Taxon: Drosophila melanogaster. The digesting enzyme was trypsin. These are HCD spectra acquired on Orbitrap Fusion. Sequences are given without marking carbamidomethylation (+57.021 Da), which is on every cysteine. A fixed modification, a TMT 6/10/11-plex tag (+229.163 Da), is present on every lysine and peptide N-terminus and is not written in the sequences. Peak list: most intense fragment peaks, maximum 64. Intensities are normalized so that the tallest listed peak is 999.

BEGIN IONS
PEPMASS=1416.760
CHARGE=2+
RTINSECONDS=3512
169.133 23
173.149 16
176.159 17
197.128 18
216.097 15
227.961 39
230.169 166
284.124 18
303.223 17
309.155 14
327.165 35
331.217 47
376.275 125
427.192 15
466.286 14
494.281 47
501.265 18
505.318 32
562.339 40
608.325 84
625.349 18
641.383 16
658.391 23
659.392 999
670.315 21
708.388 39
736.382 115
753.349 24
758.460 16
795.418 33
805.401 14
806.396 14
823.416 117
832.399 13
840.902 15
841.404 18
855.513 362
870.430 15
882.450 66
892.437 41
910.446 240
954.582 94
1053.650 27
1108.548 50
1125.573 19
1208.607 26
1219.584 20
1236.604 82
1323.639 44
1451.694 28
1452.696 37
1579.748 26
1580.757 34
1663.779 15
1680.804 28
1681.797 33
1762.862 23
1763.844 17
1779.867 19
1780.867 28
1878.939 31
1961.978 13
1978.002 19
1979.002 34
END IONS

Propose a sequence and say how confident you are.
TYNQSSPTQSQQTVVVPVPGEK [99%]

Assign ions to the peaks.
| m/z | ion |
|---|---|
| 169.133 | int. VP-CO |
| 197.128 | int. VP |
| 216.097 | int. QS |
| 230.169 | cleaved tag |
| 284.124 | int. PGE |
| 303.223 | a1 |
| 309.155 | int. PTQ-H2O |
| 327.165 | int. PTQ |
| 331.217 | b1 |
| 376.275 | y1 |
| 466.286 | a2 |
| 494.281 | b2 |
| 505.318 | y2 |
| 562.339 | y3 |
| 608.325 | b3 |
| 641.383 | y4-H2O |
| 659.392 | y4 |
| 670.315 | int. PTQSQQ |
| 708.388 | a4 |
| 736.382 | b4 |
| 758.460 | y5 |
| 795.418 | a5 |
| 805.401 | b5-H2O |
| 823.416 | b5 |
| 855.513 | y6 |
| 882.450 | a6 |
| 892.437 | b6-H2O |
| 910.446 | b6 |
| 954.582 | y7 |
| 1053.650 | y8 |
| 1108.548 | b8 |
| 1208.607 | a9 |
| 1219.584 | b9-NH3 |
| 1236.604 | b9 |
| 1323.639 | b10 |
| 1451.694 | b11 |
| 1452.696 | b11 isotope |
| 1579.748 | b12 |
| 1580.757 | b12 isotope |
| 1663.779 | b13-NH3 |
| 1680.804 | b13 |
| 1681.797 | b13 isotope |
| 1779.867 | b14 |
| 1780.867 | b14 isotope |
| 1878.939 | b15 |
| 1978.002 | b16 |
| 1979.002 | b16 isotope |

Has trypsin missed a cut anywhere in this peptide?
Zero.

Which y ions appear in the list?
y1, y2, y3, y4, y5, y6, y7 and y8.

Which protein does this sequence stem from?
Pericardine (prc, Q9U617), residues 1568 to 1589.

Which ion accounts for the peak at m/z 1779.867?
The ion b14 accounts for m/z 1779.867: the first 14 residues (TYNQSSPTQSQQTV), charge 1+.